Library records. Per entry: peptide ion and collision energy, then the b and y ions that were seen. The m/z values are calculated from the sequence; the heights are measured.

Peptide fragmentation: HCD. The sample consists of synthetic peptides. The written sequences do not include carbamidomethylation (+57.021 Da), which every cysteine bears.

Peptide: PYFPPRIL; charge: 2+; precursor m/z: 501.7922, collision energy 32
132.102:13 [y1]
245.186:6 [y2]
261.123:60 [b2]
298.200:9 [y5^2+]
401.287:4 [y3]
408.192:8 [b3]
498.340:14 [y4]
595.393:100 [y5]
742.461:89 [y6]
905.524:43 [y7]

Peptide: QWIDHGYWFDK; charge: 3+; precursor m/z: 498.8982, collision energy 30
147.113:46 [y1]
262.140:44 [y2]
315.145:2 [b2]
409.208:41 [y3]
476.719:88 [y7^2+]
534.233:100 [y8^2+]
590.775:99 [y9^2+]
595.287:42 [y4]
674.791:6 [b10^2+]
683.814:14 [y10^2+]
758.351:17 [y5]
815.372:69 [y6]
952.431:10 [y7]
1067.458:8 [y8]

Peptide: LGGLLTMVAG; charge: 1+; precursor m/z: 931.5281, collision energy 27
228.134:13 [b3]
341.218:61 [b4]
454.302:42 [b5]
478.233:12 [y5]
686.391:79 [b7]
785.459:100 [b8]
856.496:54 [b9]

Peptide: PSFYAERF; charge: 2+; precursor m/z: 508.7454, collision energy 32
166.086:18 [y1]
185.092:26 [b2]
322.187:9 [y2]
332.160:5 [b3]
451.230:6 [y3]
522.267:25 [y4]
685.330:54 [y5]
832.399:57 [y6]
919.431:100 [y7]

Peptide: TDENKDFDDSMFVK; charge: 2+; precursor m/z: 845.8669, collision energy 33
147.113:100 [y1]
217.082:75 [b2]
246.181:74 [y2]
346.124:37 [b3]
393.250:53 [y3]
460.167:16 [b4]
540.709:11 [b9^2+]
584.225:24 [b10^2+]
588.262:10 [b5]
611.322:49 [y5]
616.287:25 [y10^2+]
673.308:24 [y11^2+]
703.289:31 [b6]
726.349:28 [y6]
737.830:14 [y12^2+]
795.343:11 [y13^2+]
841.376:35 [y7]
850.358:12 [b7]
965.385:14 [b8]
988.444:58 [y8]
1080.412:15 [b9]
1103.471:94 [y9]
1167.444:22 [b10]
1231.566:26 [y10]
1298.484:29 [b11]
1345.609:14 [y11]
1445.553:11 [b12]

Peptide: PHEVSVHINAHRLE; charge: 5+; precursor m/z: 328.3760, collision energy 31
118.063:5 [b2^2+]
148.060:6 [y1]
182.584:1 [b3^2+]
209.119:12 [y5^3+]
235.119:100 [b2]
261.145:3 [y2]
275.635:2 [b5^2+]
277.656:10 [y4^2+]
313.174:4 [y5^2+]
325.169:2 [b6^2+]
330.514:17 [y8^3+]
363.537:2 [y9^3+]
364.162:18 [b3]
370.196:5 [y6^2+]
392.548:3 [y10^3+]
393.698:4 [b7^2+]
417.246:20 [y3]
426.738:7 [y7^2+]
463.230:4 [b4]
495.267:18 [y8^2+]
544.802:2 [y9^2+]
550.262:3 [b5]
554.305:16 [y4]
588.318:3 [y10^2+]
625.342:13 [y5]
649.330:2 [b6]
739.385:32 [y6]
852.469:11 [y7]

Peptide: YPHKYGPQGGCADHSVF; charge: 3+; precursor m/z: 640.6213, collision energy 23
166.086:35 [y1]
261.123:24 [b2]
265.155:18 [y2]
398.182:18 [b3]
486.240:18 [b8^2+]
489.246:18 [y4]
587.751:12 [y11^2+]
623.277:18 [b11^2+]
658.796:18 [b12^2+]
697.793:18 [y13^2+]
716.309:24 [b13^2+]
746.362:12 [b6]
761.841:18 [y14^2+]
784.839:35 [b14^2+]
828.355:18 [b15^2+]
830.370:100 [y15^2+]
877.889:18 [b16^2+]
878.897:18 [y16^2+]
949.383:18 [y9]

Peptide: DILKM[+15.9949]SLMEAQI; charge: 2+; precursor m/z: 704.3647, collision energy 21
132.102:34 [y1]
229.118:29 [b2]
260.160:74 [y2]
331.198:44 [y3]
342.202:19 [b3]
460.240:22 [y4]
539.270:84 [b9^2+]
574.788:87 [b10^2+]
590.309:22 [y10^2+]
591.281:17 [y5]
638.817:100 [b11^2+]
817.449:43 [b7]
948.489:51 [b8]
1077.532:61 [b9]
1148.569:71 [b10]

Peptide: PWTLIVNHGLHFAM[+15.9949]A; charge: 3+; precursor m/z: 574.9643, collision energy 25
237.090:41 [y2]
284.139:65 [b2]
308.127:15 [y3]
385.187:14 [b3]
450.213:9 [y8^2+]
455.196:9 [y4]
481.266:10 [b8^2+]
498.271:9 [b4]
507.235:5 [y9^2+]
509.777:4 [b9^2+]
556.769:10 [y10^2+]
592.255:8 [y5]
611.355:10 [b5]
613.311:14 [y11^2+]
634.849:33 [b11^2+]
669.853:20 [y12^2+]
705.339:3 [y6]
708.383:14 [b12^2+]
710.424:5 [b6]
720.377:100 [y13^2+]
743.901:31 [b13^2+]
762.360:15 [y7]
813.417:36 [y14^2+]
817.419:5 [b14^2+]
824.466:3 [b7]
899.419:6 [y8]
1013.462:5 [y9]
1112.531:3 [y10]

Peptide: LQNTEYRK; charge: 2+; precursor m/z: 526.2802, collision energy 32
242.150:34 [b2]
466.277:17 [y3]
469.738:21 [y7^2+]
595.320:7 [y4]
696.367:10 [y5]
810.410:100 [y6]
938.469:6 [y7]

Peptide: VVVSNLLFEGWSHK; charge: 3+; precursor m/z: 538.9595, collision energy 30
147.113:18 [y1]
199.144:64 [b2]
284.172:8 [y2]
371.204:17 [y3]
445.711:3 [y7^2+]
502.253:7 [y8^2+]
557.283:3 [y4]
558.795:7 [y9^2+]
612.372:7 [b6]
614.305:31 [y5]
615.817:13 [y10^2+]
659.333:33 [y11^2+]
708.867:68 [y12^2+]
734.883:9 [b13^2+]
743.347:38 [y6]
758.401:15 [y13^2+]
890.416:100 [y7]
1003.500:59 [y8]
1116.584:14 [y9]
1230.627:3 [y10]
1317.659:8 [y11]

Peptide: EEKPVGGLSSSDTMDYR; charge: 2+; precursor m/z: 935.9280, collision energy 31
175.119:8 [y1]
259.092:5 [b2]
338.182:100 [y2]
387.187:5 [b3]
453.209:4 [y3]
484.240:3 [b4]
583.309:5 [b5]
584.250:2 [y4]
685.297:23 [y5]
697.352:1 [b7]
742.838:25 [y14^2+]
806.885:19 [y15^2+]
810.436:1 [b8]
871.407:3 [y16^2+]
887.356:6 [y7]
974.388:11 [y8]
1061.420:29 [y9]
1174.505:8 [y10]
1231.526:13 [y11]
1288.547:55 [y12]
1387.616:14 [y13]
1484.669:80 [y14]
1533.674:5 [b15]

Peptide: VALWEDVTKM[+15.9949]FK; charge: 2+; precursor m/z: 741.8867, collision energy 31
147.113:16 [y1]
171.113:100 [b2]
284.197:63 [b3]
294.181:18 [y2]
441.217:34 [y3]
442.731:5 [y7^2+]
470.276:21 [b4]
507.252:10 [y8^2+]
569.312:20 [y4]
599.319:9 [b5]
600.292:92 [y9^2+]
656.834:100 [y10^2+]
670.359:42 [y5]
692.352:51 [y11^2+]
714.346:12 [b6]
769.428:27 [y6]
813.414:4 [b7]
884.455:67 [y7]
914.462:2 [b8]
1013.497:94 [y8]
1042.557:3 [b9]
1189.592:3 [b10]
1199.577:68 [y9]
1312.661:14 [y10]
1383.698:2 [y11]

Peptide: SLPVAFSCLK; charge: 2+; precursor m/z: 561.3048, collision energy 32
147.113:3 [y1]
201.123:11 [b2]
260.197:2 [y2]
298.176:3 [b3]
420.228:5 [y3]
461.247:86 [y8^2+]
507.260:12 [y4]
654.328:22 [y5]
725.365:100 [y6]
824.433:27 [y7]
921.486:35 [y8]